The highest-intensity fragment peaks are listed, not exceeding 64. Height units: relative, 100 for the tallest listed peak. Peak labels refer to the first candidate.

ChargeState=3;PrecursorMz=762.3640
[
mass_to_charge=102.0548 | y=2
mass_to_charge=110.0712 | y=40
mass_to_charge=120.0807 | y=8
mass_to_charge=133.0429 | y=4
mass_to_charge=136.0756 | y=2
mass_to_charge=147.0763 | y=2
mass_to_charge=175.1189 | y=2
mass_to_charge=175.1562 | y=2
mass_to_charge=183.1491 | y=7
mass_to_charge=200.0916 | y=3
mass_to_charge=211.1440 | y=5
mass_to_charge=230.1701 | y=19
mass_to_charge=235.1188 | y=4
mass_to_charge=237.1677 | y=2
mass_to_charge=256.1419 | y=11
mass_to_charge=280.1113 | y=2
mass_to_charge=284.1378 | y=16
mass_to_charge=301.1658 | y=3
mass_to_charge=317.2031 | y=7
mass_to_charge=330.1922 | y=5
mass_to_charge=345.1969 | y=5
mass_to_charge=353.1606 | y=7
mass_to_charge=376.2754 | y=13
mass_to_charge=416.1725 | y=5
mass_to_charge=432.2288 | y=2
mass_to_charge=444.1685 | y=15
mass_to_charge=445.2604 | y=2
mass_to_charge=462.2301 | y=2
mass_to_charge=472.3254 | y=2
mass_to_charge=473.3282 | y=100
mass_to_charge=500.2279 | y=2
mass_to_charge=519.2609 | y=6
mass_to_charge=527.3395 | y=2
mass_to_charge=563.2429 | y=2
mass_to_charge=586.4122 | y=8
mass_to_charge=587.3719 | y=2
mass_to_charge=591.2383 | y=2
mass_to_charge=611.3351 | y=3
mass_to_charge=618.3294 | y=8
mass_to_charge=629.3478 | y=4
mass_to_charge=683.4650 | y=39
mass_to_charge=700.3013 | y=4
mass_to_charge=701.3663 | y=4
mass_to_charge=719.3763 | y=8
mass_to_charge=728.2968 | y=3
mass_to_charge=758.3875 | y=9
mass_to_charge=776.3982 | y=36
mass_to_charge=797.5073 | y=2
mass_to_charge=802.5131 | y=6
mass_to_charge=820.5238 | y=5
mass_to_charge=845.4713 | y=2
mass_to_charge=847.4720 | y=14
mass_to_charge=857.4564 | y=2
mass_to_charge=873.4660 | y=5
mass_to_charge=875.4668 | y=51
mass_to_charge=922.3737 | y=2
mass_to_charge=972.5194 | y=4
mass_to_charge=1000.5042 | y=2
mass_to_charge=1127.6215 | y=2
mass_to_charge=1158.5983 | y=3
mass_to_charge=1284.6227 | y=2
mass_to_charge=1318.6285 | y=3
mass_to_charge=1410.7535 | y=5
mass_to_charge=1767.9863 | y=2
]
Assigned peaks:
- 175.1189: y1
- 462.2301: y4
- 922.3737: y8
- 445.2604: b2
- 629.3478: b4
- 873.4660: b6
- 611.3351: b4-H2O
- 845.4713: a6
- 102.0548: imm(E)
- 120.0807: imm(F)
- 230.1701: intact tag
Candidate: (tmt)-NTPSPFIETFTEDDEASR
Estimated probability: 90%
Modifications: a TMT 6/10/11-plex tag on the N-terminus
Elemental formula: C96[13C]4H150N23[15N]O37
Intensity explained: 9%
Bonds covered: 6 of 17
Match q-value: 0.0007
From protein: Glutamate--cysteine ligase catalytic subunit (GCLC, P48506)
Protein positions: 212-229
Species: Homo sapiens
Measured neutral mass: 2284.070 Da
Residues the ladder does not order: N1-T2, P3-S4, P5-F6, I7-F10, T11-D14, E15-S17

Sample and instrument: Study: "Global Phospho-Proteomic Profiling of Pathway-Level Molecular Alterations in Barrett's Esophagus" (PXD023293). Organism of origin: Homo sapiens. Sample conditions: material: esophageal biopsy; multiplexed: Barrett's esophagus, paired adjacent normal and non-Barrett's control biopsies. Protein cleavage by trypsin. Instrument of acquisition: Q Exactive HF-X. These are deconvoluted peaks, so an ion of higher charge, the precursor included, can appear at its 1+ m/z.